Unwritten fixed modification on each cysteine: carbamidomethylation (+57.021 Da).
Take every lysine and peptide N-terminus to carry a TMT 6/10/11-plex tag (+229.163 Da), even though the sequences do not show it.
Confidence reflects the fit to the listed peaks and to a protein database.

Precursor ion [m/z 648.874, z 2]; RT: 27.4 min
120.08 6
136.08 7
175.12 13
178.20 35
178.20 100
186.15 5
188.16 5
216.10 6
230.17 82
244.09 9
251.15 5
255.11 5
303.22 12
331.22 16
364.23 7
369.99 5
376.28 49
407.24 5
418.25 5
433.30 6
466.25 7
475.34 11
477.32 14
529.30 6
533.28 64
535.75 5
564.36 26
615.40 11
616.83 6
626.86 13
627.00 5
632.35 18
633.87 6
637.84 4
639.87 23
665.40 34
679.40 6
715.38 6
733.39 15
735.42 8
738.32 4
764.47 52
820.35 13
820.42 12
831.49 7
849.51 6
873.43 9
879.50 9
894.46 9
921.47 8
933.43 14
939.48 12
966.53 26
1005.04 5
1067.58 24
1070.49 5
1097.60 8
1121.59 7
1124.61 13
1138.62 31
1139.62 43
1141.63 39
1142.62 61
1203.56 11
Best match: TSDVTSTK, high, 99%
PTMs: only the fixed ones
Elemental formula: C49[13C]8H99N11[15N]2O20
Calculated mass: 1295.7338 Da
Intensity explained: 43%
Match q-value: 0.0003
Source protein: Probable ATP-dependent RNA helicase DDX6 (Ddx6, P54823)
Protein's organism: Mus musculus
Observed mass: 1295.733 Da
Order not fixed by the main ion series: none
Fragment matches: 376.28 [y1], 477.32 [y2], 564.36 [y3], 665.40 [y4], 764.47 [y5], 879.50 [y6], 966.53 [y7], 331.22 [b1], 418.25 [b2], 533.28 [b3], 632.35 [b4], 733.39 [b5], 820.42 [b6], 921.47 [b7], 715.38 [b5-H2O], 303.22 [a1], 639.87 [prec-H2O++], 230.17 [whole tag]

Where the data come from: The origin of the sample is Mus musculus. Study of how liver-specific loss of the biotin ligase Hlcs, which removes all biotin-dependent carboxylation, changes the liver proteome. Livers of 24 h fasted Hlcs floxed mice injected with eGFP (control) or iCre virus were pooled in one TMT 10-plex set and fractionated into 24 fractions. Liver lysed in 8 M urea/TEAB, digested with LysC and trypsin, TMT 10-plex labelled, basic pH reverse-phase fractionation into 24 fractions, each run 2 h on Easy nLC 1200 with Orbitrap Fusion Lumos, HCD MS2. Sample conditions: run type: fraction series; material: liver; genotype: Hlcs floxed; time: 24 h fasted; tmt mix: eGFP-injected control and iCre-injected Hlcs liver knockout; fraction: 14. Enzyme used for proteolysis: trypsin. Instrument: Orbitrap Fusion Lumos (fragmentation by HCD).